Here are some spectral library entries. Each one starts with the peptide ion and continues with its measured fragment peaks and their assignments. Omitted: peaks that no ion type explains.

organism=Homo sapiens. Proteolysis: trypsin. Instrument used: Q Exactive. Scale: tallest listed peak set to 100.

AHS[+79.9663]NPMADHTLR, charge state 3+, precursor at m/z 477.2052
- m=453.525;h=24 y11+++
- m=470.737;h=43 y8++
- m=490.148;h=29 b4
- m=526.307;h=75 y4
- m=562.266;h=35 y10-H3PO4++
- m=641.334;h=42 y5
- m=712.380;h=100 y6
- m=843.411;h=40 y7
- m=940.459;h=18 y8
P(correct): 0.99

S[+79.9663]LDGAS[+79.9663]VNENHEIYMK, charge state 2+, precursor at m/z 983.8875
- m=441.212;h=42 y3
- m=554.301;h=15 y4
- m=673.319;h=13 y11-H3PO4++
- m=683.341;h=13 y5
- m=737.339;h=82 y13-H3PO4++
- m=777.332;h=11 y13-H2O++
- m=794.851;h=12 y14-H3PO4++
- m=820.388;h=22 y6
- m=1063.487;h=16 y8
- m=1177.534;h=100 y9
- m=1276.603;h=25 y10
- m=1345.630;h=23 y11-H3PO4
- m=1473.680;h=31 y13-H3PO4
P(correct): 0.99